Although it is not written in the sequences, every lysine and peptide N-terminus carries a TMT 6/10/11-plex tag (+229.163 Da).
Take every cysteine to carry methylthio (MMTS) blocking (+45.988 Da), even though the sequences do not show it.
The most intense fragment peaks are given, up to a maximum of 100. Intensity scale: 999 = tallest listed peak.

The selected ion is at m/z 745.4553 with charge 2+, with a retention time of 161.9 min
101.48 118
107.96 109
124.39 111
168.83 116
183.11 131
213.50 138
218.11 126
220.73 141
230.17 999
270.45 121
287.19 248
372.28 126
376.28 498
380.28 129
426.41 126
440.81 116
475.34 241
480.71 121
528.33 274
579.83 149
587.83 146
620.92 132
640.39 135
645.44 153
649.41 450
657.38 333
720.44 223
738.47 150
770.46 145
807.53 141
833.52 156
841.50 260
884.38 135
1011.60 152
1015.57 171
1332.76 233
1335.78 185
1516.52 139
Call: GIQEIASSVK (firm, 99%)
Modified residues: only the fixed ones
Mass error: +2.9 ppm
Share of listed intensity explained: 54%
Bonds covered: 7 of 9
Protein match: Dihydrolipoamide acetyltransferase component of pyruvate dehydrogenase complex (PDHX, G1SU97)
Location: 381-390
Species: Oryctolagus cuniculus
Precursor neutral mass: 1488.896 Da
Fragment matches:
- 230.17: whole tag
- 287.19: b1
- 372.28: a2
- 376.28: y1
- 475.34: y2
- 528.33: b3
- 649.41: y4
- 657.38: b4
- 720.44: y5
- 770.46: b5
- 833.52: y6
- 841.50: b6
- 1015.57: b8

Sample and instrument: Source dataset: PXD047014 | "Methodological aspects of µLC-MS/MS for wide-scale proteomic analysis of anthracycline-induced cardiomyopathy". Derived from Oryctolagus cuniculus. The sample: strain: New Zealand White; material: left ventricular myocardium; tmt channels: daunorubicin-treated and saline control, 3 animals each. Enzyme used for proteolysis: trypsin. Acquired on Q Exactive with HCD.